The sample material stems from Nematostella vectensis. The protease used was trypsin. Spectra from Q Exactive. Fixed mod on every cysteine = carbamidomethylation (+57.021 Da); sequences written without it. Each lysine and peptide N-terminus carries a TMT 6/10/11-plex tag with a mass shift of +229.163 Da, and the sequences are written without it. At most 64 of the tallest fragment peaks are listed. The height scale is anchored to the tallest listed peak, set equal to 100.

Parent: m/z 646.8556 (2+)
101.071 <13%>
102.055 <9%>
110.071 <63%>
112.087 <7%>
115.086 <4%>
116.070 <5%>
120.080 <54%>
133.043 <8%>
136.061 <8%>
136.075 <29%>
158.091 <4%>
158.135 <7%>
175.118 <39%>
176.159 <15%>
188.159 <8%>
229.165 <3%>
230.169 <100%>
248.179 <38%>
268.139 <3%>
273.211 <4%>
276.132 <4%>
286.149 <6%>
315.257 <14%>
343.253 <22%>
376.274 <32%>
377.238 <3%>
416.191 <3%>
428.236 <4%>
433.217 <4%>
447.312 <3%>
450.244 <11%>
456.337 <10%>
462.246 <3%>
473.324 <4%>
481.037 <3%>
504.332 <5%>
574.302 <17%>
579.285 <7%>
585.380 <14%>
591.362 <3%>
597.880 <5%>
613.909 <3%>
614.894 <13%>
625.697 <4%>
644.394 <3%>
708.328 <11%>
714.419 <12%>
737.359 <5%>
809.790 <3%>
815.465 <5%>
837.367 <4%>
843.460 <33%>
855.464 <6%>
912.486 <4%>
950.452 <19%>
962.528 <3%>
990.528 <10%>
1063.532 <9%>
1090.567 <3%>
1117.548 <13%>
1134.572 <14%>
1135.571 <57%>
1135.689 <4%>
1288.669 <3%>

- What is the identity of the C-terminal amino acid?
  Arginine, R.

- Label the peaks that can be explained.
  175.118	y1
450.244	y3
579.285	y4
708.328	y5
837.367	y6
950.452	y7
343.253	b1
456.337	b2
585.380	b3
714.419	b4
843.460	b5
990.528	b6
158.091	y1-NH3
286.149	y2-NH3
433.217	y3-NH3
315.257	a1
815.465	a5
101.071	Q immonium
102.055	E immonium
112.087	R-NH3 immonium
120.080	F immonium
230.169	cleaved tag

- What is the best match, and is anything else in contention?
  ILEEEFQR
Match probability: 0.99
Other possibilities: none found